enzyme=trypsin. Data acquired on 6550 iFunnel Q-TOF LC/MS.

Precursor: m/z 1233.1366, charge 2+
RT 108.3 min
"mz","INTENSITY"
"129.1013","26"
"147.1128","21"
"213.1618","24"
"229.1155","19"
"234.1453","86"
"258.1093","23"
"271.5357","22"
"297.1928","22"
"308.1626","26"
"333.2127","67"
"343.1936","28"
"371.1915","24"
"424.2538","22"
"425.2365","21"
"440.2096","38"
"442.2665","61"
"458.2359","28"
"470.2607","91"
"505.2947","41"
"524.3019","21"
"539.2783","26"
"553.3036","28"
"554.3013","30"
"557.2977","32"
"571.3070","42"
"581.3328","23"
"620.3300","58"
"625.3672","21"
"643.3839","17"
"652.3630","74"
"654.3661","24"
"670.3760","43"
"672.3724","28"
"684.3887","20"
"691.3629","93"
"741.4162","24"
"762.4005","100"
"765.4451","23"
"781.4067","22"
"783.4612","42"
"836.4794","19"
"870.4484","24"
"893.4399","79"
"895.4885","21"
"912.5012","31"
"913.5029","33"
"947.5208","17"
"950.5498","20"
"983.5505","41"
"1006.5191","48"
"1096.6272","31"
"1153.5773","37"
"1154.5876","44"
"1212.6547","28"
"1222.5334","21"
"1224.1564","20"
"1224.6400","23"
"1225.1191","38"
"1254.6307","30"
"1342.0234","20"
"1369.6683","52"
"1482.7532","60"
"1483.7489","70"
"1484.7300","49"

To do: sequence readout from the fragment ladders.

Neutral precursor mass: 2464.259 Da, from m/z 1233.1366 at charge 2+.

Start at 19.018 (water plus a proton) and follow the y series from the C-terminus:
y1 147.1128: +128.0950 = K
y2 234.1453: +87.0325 = S
y3 333.2127: +99.0674 = V
y5 505.2947: +172.0820 = a gap that could be A + T
y6 620.3300: +115.0353 = D
y7 691.3629: +71.0329 = A
y8 762.4005: +71.0376 = A
y9 893.4399: +131.0394 = M
y10 1006.5191: +113.0792 = L/I
y11 1153.5773: +147.0582 = F
y12 1254.6307: +101.0534 = T
y13 1369.6683: +115.0376 = D
y14 1482.7532: +113.0849 = L/I
From the last y ion to the whole peptide (MH+): 982.51 = a gap of unknown composition

b series, N-terminal residue first, counted from a proton (1.007):
b? 371.1915: +370.1842 = a gap of unknown composition
b? 470.2607: +99.0692 = V
b? 571.3070: +101.0463 = T
b? 670.3760: +99.0690 = V
b? 783.4612: +113.0852 = L/I
b? 912.5012: +129.0400 = E
b? 983.5505: +71.0493 = A
b? 1096.6272: +113.0767 = L/I

Combined: <gap 370.1842>VTVLEALDTFLMAAD<gap 172.0820>VSK. These steps give only the mass of each gap. Any L could be I.

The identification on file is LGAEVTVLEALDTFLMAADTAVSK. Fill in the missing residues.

370.1842: LGAE, 370.185 by calculation
172.0820: TA, 172.085 by calculation
Its calculated mass is 2464.277 Da, and the precursor gives 2464.259.

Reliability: very high
Assignments:
y_1-H2O	129.1013
y_1	147.1128
internal-VL	213.1618
y_2	234.1453
internal-GAE	258.1093
y_3	333.2127
b_4	371.1915
a_5	442.2665
b_5	470.2607
y_5	505.2947
b_6-H2O	553.3036
b_6	571.3070
y_6	620.3300
b_7-H2O	652.3630
b_7	670.3760
y_7	691.3629
y_8	762.4005
b_8-H2O	765.4451
b_8	783.4612
y_9	893.4399
b_9	912.5012
b_9 isotope	913.5029
b_10	983.5505
y_10	1006.5191
b_11	1096.6272
y_11	1153.5773
y_11 isotope	1154.5876
precursor-H2O++	1224.1564
precursor-NH3++	1224.6400
y_12	1254.6307
y_13	1369.6683
y_14	1482.7532
y_14 isotope	1483.7489